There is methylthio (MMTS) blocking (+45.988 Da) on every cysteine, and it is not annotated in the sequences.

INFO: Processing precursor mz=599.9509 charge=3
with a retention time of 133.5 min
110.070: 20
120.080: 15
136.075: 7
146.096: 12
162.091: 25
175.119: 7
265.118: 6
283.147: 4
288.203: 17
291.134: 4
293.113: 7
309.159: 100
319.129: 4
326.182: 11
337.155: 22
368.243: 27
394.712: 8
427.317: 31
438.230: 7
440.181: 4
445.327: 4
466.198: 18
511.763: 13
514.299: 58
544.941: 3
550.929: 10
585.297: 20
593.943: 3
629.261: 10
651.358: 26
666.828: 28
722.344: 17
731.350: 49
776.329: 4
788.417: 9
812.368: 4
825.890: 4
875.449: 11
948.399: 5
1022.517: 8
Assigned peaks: {"imm(H)": 110.070, "imm(F)": 120.080, "imm(Y)": 136.075, "a1": 146.096, "y1": 175.119, "int(YE-CO)": 265.118, "y2": 288.203, "int(YE)": 293.113, "a2": 309.159, "y5++": 326.182, "b2": 337.155, "y6++": 394.712, "y7++": 438.230, "int(EYF)": 440.181, "b3": 466.198, "y8++": 511.763, "y4": 514.299, "y9++": 585.297, "precursor-H2O+++": 593.943, "b4": 629.261, "y5": 651.358, "y10++": 666.828, "y11-H2O++": 722.344, "y11++": 731.350, "b5": 776.329, "y6": 788.417, "b12++": 812.368, "y7": 875.449, "y8": 1022.517}
Call: (+26)-FYEYFFSHHPELR
Posterior probability: 0.70
Runners-up: other - 0.30
Observed mass: 1796.831 Da

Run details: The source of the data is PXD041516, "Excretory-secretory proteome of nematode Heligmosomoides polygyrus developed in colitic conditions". The sample originates from Heligmosomoides polygyrus bakeri. The sample: material: excretory-secretory products; time: L4 stage (6 days post infection). For digestion, trypsin was used. Measurements were performed with LTQ Orbitrap Elite as the instrument.